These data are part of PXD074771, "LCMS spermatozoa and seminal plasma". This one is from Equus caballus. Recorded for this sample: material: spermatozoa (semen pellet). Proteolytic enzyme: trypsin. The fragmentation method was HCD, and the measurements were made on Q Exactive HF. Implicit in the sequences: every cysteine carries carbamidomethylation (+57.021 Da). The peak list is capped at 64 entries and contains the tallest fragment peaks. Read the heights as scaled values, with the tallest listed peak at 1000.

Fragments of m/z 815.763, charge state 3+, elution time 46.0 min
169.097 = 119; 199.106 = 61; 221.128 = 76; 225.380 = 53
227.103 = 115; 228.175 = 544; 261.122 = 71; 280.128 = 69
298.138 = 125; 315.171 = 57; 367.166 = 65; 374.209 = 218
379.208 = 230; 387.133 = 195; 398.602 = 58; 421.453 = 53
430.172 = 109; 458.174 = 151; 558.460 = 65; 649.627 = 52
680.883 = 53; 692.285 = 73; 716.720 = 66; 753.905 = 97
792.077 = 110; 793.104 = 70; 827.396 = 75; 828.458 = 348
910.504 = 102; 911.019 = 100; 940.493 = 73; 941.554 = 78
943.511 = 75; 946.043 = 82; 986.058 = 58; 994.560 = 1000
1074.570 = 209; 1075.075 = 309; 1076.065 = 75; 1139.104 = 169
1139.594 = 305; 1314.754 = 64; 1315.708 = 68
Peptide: APECPAGFVRPPLIIFSVDGFR (0.90)
Mods: only the fixed ones
Chemical formula: C114H173N29O29S
Calculated monoisotopic mass: 2444.2675 Da
Matched intensity: 55%
Backbone bonds with an ion: 9 of 21
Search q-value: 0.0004
Protein: Autotaxin (ENPP2, A0A3Q2HYR4)
Protein positions: 225-246
Organism: Equus caballus
Peak identities:
994.560,y18²⁺
1075.075,y19²⁺+i
379.208,y3
1074.570,y19²⁺
387.133,int PEC
1139.104,y20²⁺
458.174,b4
298.138,b3
169.097,b2
227.103,int PE
430.172,a4
910.504,y16²⁺
946.043,y17²⁺
827.396,y7
940.493,y8
280.128,b3-H2O
716.720,y19³⁺
199.106,int PE-CO
986.058,y18-NH3²⁺
680.883,y12²⁺